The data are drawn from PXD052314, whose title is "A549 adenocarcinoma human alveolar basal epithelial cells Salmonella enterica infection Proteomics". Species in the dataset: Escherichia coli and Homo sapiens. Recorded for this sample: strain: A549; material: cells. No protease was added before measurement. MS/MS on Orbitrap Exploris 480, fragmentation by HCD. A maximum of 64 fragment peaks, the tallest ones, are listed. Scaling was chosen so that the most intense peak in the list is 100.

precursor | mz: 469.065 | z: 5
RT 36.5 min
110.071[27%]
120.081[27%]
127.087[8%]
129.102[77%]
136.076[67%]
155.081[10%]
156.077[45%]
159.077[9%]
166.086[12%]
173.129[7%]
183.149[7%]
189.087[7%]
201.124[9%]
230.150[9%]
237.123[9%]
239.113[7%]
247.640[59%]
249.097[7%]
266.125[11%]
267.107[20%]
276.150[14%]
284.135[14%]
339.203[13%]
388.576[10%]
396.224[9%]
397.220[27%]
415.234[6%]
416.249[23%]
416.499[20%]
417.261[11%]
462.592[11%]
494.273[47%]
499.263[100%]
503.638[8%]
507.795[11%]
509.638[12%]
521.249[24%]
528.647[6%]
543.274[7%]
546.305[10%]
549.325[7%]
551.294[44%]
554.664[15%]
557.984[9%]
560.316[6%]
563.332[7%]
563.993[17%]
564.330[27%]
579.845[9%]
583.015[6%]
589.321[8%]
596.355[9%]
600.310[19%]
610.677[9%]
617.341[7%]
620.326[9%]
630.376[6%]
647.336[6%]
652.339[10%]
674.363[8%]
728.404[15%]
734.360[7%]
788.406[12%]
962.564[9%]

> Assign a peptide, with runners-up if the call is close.
RQVDTKTGKLKIGTYTGPLQH (secure)

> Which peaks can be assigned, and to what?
[(156.08, "y1"), (284.14, "y2"), (397.22, "y3"), (494.27, "y4"), (247.64, "y4^2"), (551.29, "y5"), (276.15, "y5^2"), (652.34, "y6"), (499.26, "b4"), (600.31, "b5"), (728.40, "b6"), (415.23, "b7^2"), (564.33, "b10^2"), (509.64, "b14^3"), (563.99, "b15^3"), (266.13, "y2-H2O"), (267.11, "y2-NH3"), (127.09, "internal GP-CO"), (155.08, "internal GP"), (159.08, "internal TG"), (230.15, "internal TK"), (339.20, "internal PLQ"), (396.22, "internal GPLQ"), (110.07, "immonium H"), (136.08, "immonium Y")]
Likely also present: RLFEQNVQRSM/3 at m/z 469.91, with b3 417.26, y4 521.25, b4 546.31, b5 674.36, y6 734.36, b6 788.41